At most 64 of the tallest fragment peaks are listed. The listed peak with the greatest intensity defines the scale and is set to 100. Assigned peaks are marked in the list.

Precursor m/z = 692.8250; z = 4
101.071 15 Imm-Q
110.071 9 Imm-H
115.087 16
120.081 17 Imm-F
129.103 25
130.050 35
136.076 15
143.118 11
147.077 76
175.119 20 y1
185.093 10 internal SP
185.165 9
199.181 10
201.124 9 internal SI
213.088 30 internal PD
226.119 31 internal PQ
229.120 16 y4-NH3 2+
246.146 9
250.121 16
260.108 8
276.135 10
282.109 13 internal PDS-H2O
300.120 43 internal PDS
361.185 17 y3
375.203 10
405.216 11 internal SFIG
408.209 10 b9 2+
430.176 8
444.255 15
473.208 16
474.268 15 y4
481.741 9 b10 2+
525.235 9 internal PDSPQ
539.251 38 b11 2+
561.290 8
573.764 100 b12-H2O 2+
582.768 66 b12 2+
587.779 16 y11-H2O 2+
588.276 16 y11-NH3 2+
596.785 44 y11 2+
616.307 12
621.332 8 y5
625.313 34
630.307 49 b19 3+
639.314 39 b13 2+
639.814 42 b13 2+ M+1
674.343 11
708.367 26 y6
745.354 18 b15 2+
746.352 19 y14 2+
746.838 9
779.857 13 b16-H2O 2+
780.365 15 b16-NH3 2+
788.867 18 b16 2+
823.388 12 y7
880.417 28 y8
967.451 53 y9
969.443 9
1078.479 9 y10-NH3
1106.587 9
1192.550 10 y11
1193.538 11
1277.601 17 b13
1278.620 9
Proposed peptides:
#1 RHVGGHGGGFDSIPDSPQSGDSFIGER (confident, 99%)
Elemental formula: C117H174N38O41
Calculated mass: 2767.2699 Da
Precursor neutral mass: 2767.271 Da
Residues the ladder does not order: R1-G9, P14-D15, P17-Q18, G25-E26

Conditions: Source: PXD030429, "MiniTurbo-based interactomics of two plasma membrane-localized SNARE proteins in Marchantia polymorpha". Sample origin: Marchantia polymorpha. The protein sample was treated with trypsin for digestion. Run on Q Exactive, fragmented with HCD.